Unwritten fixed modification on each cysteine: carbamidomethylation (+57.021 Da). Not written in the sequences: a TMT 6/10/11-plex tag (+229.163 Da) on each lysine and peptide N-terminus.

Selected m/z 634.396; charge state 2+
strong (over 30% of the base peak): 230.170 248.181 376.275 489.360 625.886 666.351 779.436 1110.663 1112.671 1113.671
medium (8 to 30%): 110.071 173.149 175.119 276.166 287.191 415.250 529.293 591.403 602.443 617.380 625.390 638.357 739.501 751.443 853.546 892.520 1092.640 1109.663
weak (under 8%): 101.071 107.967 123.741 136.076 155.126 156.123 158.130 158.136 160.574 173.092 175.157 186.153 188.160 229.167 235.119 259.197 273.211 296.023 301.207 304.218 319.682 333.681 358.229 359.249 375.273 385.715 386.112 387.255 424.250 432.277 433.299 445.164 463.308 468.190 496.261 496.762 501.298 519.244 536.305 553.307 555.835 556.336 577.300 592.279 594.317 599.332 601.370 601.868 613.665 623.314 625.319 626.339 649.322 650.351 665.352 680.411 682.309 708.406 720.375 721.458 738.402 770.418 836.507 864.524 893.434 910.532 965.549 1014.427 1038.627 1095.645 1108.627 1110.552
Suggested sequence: GQNHLIK - 98%
Molecular formula: C51[13C]8H100N14[15N]2O14 | Share of listed intensity explained: 54% | Bond coverage: 6 of 6 | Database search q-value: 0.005 | From protein: Calreticulin (A0A193DUV8) | Neutral mass: 1266.777 Da | Residues the ladder does not order: none
Annotated peaks:
- 101.071: immonium Q
- 110.071: immonium H
- 230.170: cleaved tag
- 259.197: a1
- 287.191: b1
- 333.681: b4^2
- 359.249: y1-NH3
- 376.275: y1
- 387.255: a2
- 415.250: b2
- 489.360: y2
- 501.298: a3
- 529.293: b3
- 602.443: y3
- 625.390: prec-H2O^2
- 625.886: prec-NH3^2
- 638.357: a4
- 649.322: b4-NH3
- 666.351: b4
- 739.501: y4
- 751.443: a5
- 779.436: b5
- 853.546: y5
- 864.524: a6
- 892.520: b6

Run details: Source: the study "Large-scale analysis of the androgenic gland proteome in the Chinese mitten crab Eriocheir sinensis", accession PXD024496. Sample from Eriocheir sinensis. Conditions of this sample: material: androgenic gland. The enzyme used for digestion was trypsin. Spectra were recorded on Q Exactive HF using HCD fragmentation.